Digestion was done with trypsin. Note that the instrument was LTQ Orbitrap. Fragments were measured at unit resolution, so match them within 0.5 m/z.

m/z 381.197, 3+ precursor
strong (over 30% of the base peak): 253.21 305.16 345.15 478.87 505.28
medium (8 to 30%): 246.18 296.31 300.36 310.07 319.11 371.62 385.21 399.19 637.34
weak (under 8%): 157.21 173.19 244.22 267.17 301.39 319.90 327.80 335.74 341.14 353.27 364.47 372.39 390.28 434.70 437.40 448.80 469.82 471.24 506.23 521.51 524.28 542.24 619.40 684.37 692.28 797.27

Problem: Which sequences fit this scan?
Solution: SLHDALC[Carbamidomethyl]VAR
Est. probability: 99%

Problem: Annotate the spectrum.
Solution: y_1-H2O = 157.21 | y_2 = 246.18 | y_4²⁺ = 253.21 | b_6²⁺ = 319.11 | y_3 or y_6²⁺ = 345.15 | b_7²⁺ = 399.19 | b_8²⁺ = 448.80 | y_8²⁺ = 471.24 | y_4 = 505.28 | b_5 = 524.28 | b_6 = 637.34 | b_7 = 797.27

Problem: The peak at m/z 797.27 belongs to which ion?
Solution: Ion b_7 is the peak at m/z 797.27: the first 7 residues (SLHDALC), charge 1+.

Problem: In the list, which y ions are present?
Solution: y2, y4 and y8.